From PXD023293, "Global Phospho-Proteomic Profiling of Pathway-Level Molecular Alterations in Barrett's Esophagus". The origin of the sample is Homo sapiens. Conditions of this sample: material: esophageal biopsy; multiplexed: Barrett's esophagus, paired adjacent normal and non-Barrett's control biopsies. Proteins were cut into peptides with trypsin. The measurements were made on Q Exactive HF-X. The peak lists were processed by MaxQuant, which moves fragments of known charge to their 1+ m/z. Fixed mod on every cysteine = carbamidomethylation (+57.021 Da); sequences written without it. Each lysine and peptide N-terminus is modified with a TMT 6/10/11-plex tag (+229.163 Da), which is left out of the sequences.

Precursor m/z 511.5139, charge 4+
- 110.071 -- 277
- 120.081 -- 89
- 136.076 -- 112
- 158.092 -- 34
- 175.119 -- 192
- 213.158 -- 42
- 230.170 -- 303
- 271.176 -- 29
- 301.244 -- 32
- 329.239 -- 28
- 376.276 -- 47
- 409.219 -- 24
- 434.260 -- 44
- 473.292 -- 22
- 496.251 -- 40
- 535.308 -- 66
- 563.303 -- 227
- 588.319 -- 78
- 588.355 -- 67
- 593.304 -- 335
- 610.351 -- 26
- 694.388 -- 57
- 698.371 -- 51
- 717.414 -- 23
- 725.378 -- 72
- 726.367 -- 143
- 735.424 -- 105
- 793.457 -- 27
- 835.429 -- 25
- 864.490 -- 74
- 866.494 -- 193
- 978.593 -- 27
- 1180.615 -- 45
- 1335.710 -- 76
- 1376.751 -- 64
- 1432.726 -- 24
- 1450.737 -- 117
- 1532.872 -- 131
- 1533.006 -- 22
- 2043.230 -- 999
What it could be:
* FGEYHKDDPSSFR (99%)
Modifications: only the fixed ones
Explained intensity: 55%
Cleavages seen: 9 of 12
Protein: Protein transport protein Sec23A (SEC23A, Q15436)
Location: 557-569
Species: Homo sapiens
Measured neutral mass: 2042.026 Da
Residues whose order the peaks leave open: F1-G2, K6-D7, S11-F12
Interpreted peaks: {"y1": 175.119, "y3": 409.219, "y4": 496.251, "y5": 593.304, "y8": 1180.615, "b2": 434.260, "b3": 563.303, "b4": 726.367, "b7": 1335.710, "b8": 1450.737, "y1-NH3": 158.092, "b8-H2O": 1432.726, "a3": 535.308, "a4": 698.371, "internal KD": 473.292, "internal KDD": 588.319, "internal HKD": 610.351, "internal HKDD": 725.378, "immonium H": 110.071, "immonium F": 120.081, "immonium Y": 136.076, "tag ion": 230.170}